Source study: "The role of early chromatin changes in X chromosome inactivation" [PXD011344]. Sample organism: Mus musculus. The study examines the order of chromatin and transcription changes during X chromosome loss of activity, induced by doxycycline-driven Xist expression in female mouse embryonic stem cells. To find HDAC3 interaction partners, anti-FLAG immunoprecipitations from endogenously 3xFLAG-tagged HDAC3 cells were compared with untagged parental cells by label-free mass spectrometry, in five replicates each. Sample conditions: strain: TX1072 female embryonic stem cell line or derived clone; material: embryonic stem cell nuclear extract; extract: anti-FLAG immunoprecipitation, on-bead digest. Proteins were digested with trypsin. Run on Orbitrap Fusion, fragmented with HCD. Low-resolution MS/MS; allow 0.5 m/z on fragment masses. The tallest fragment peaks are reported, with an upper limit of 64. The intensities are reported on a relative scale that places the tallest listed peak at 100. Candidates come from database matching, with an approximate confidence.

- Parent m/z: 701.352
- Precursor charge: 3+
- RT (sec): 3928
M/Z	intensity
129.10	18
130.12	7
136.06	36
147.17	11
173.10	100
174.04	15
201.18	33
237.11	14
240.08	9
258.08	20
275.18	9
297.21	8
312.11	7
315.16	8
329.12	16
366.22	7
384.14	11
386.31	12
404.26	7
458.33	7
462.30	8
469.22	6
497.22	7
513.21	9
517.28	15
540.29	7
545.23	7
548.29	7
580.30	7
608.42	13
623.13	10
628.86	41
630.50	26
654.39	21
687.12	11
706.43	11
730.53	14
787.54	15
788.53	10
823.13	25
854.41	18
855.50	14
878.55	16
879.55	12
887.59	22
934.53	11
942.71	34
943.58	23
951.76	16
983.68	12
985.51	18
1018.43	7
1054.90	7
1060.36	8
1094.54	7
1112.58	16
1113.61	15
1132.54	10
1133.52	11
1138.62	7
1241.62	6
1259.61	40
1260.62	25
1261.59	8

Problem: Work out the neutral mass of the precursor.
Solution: (m/z − 1.00728) × 3 = 2101.034 Da.

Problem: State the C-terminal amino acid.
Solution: Lysine, i.e. K.

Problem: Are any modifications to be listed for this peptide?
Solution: Modifications to report: none.

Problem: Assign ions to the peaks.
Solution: 173.10: a2; 1259.61: y10; 942.71: y16-H2O^2; 201.18: b2; 630.50: y10^2; 1260.62: y10 M+1; 823.13: y14^2; 887.59: y15^2; 654.39: y5; 258.08: y2-NH3; 854.41: y7; 129.10: y1-H2O; 878.55: y15-H2O^2; 951.76: y16^2; 329.12: b3; 1112.58: y9; 787.54: y13^2; 517.28: y4; 730.53: y12^2; 687.12: y11^2; 147.17: y1; 384.14: y6^2; 275.18: y2; 1094.54: y9-H2O; 404.26: y3; 312.11: b3-NH3; 1241.62: y10-H2O

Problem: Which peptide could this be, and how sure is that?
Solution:
* SLQEANSIFEESLHLEQK [0.99]

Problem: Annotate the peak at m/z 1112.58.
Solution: Peak at m/z 1112.58, assigned y9: the last 9 residues (EESLHLEQK), charge 1+.

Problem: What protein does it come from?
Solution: Ubiquitin carboxyl-terminal hydrolase 54 (Usp54, Q8BL06), residues 738 to 755.

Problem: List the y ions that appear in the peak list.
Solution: y1, y2, y3, y4, y5, y6, y7, y9, y10, y11, y12, y13, y14, y15 and y16.

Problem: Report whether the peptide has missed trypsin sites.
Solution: No missed sites.